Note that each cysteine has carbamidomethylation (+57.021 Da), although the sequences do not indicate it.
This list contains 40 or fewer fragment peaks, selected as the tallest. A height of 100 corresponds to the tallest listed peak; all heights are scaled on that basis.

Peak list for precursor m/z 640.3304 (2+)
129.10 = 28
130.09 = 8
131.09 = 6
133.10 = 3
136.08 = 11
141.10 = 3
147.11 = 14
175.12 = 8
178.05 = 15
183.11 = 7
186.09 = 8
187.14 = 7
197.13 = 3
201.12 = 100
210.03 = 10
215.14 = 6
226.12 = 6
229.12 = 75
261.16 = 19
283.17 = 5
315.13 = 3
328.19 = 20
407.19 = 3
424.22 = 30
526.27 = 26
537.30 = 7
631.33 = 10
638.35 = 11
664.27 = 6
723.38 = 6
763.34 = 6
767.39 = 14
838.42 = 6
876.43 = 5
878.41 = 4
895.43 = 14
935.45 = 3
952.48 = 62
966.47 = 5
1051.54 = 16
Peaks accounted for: [(147.11, "y1 +K"), (261.16, "y2 +N"), (424.22, "y3 +Y"), (537.30, "y4 +I"), (638.35, "y5 +T"), (767.39, "y6 +E"), (952.48, "y8 +GQ"), (1051.54, "y9 +V"), (526.27, "y9^2+"), (229.12, "b2 +DL"), (328.19, "b3 +V"), (129.10, "y1-H2O"), (130.09, "y1-NH3"), (407.19, "y3-NH3"), (935.45, "y8-NH3"), (201.12, "a2"), (631.33, "p-H2O^2+"), (186.09, "int. GQ"), (187.14, "int. TI-CO"), (197.13, "int. TI-H2O"), (215.14, "int. TI"), (315.13, "int. GQE"), (136.08, "Imm-Y")]
Best candidate: DLVGQETIYNK 99%
Modified residues: none
Elemental formula: C56H90N14O20
Precursor error: +0.5 ppm
Bond coverage: 8 of 10
Protein: ATP synthase subunit d, mitochondrial (DDB_G0277213, Q86K89)
Position in protein: 217-227
Species: Dictyostelium discoideum
Measured neutral mass: 1278.646 Da
Order not fixed by the main ion series: D1-L2, G4-Q5

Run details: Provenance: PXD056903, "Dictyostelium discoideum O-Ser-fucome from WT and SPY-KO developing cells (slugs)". The sample was prepared from Dictyostelium discoideum. O-fucosylated proteins of Dictyostelium discoideum slugs were captured by immunoprecipitation with anti-O-Ser-fucose antibodies. Wild-type AX3 was compared with a spy knockout lacking the O-fucosyltransferase, using three biological replicates with three technical replicates each. Sample details: strain: AX3; genotype: wild type; treatment: immunoprecipitation with anti-O-Ser-fucose antibody; extract: anti-FOS immunoprecipitate. Digestion: trypsin. The peptide ions were fragmented by HCD; the mass spectrometer was Q Exactive Plus.